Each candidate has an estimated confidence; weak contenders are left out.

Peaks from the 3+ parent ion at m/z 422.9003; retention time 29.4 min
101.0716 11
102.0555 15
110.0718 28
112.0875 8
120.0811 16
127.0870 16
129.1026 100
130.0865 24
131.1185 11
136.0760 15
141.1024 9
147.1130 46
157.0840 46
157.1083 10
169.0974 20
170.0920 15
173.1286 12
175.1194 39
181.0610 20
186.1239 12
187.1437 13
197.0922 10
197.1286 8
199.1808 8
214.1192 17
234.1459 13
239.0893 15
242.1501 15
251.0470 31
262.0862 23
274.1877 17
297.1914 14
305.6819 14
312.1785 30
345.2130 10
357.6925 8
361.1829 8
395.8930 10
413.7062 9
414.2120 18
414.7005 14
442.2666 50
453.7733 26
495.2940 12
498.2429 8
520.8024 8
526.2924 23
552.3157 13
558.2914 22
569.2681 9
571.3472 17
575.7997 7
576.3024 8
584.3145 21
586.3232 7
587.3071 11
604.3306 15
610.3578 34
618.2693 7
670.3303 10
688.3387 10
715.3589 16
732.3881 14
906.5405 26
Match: VNM[Oxidation]PAKPAPPTK - near certain
Error: -0.9 ppm; Intensity explained: 39%; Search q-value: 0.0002; Source protein: Cytoskeleton-associated protein 5 (CKAP5, Q14008); Species: Homo sapiens; Measured neutral mass: 1265.679 Da
Matched peaks:
- y1-H2O, 129.1026
- y1-NH3, 130.0865
- y1, 147.1130
- a2, 186.1239
- b2-NH3, 197.0922
- b2, 214.1192
- internal PAK, 297.1914
- y6 2+, 305.6819
- y3, 345.2130
- y4, 442.2666
- y9 2+, 453.7733
- y5-H2O, 495.2940
- y11-CH4SO 2+, 552.3157
- y11-NH3 2+, 575.7997
- y11-NH3 2+ isotope, 576.3024
- y11 2+, 584.3145
- y6, 610.3578
- y9, 906.5405

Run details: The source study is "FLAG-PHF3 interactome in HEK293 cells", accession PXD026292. Biological source: Homo sapiens. Recorded for this sample: strain: HEK293T; material: cells (anti-FLAG immunoprecipitate); treatment: empty vector control; time: 48 h after transfection; extract: glycine eluate, trypsin digest. The peptides come from proteins digested with trypsin. Instrument: Q Exactive, HCD.